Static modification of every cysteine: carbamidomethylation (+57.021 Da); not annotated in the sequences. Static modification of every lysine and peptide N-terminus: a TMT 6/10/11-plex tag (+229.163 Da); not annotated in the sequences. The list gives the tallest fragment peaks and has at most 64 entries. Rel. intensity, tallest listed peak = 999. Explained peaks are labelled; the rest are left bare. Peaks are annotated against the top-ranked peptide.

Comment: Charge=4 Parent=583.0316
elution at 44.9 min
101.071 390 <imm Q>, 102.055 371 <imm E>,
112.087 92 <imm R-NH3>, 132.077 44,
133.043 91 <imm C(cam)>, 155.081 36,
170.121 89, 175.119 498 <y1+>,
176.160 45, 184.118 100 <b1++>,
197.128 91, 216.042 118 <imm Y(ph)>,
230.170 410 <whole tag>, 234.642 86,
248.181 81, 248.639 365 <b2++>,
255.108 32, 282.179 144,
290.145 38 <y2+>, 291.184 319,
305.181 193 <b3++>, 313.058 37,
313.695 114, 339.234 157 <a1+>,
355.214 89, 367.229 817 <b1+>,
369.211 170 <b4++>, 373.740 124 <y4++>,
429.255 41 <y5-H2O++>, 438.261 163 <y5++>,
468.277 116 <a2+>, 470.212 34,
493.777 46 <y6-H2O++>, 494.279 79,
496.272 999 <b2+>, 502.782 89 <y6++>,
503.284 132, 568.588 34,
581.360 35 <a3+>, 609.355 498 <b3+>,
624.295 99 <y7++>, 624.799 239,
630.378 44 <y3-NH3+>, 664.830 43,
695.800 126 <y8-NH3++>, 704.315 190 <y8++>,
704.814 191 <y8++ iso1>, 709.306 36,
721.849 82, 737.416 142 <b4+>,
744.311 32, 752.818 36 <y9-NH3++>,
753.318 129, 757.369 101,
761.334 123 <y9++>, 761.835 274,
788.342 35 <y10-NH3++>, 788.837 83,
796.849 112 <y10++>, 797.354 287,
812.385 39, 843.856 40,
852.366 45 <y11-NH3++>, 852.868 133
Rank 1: HELQANCY[Phospho]EEVKDR
Reliability: 0.99
Could also be: none in contention
Modifications: phosphorylation on Y8
Precursor mass error: -0.1 ppm
Explained intensity: 70%
Backbone bonds with an ion: 12 of 13
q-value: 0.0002
Organism: Homo sapiens
Precursor neutral mass: 2328.097 Da

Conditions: The sample is from Homo sapiens. The sample: material: epithelial cells; health: HER2-positive breast cancer; extract: phosphotyrosine immunoprecipitation and IMAC phosphopeptide enrichment. Proteolytic enzyme: trypsin. MS2 spectra: HCD, acquired on Q Exactive.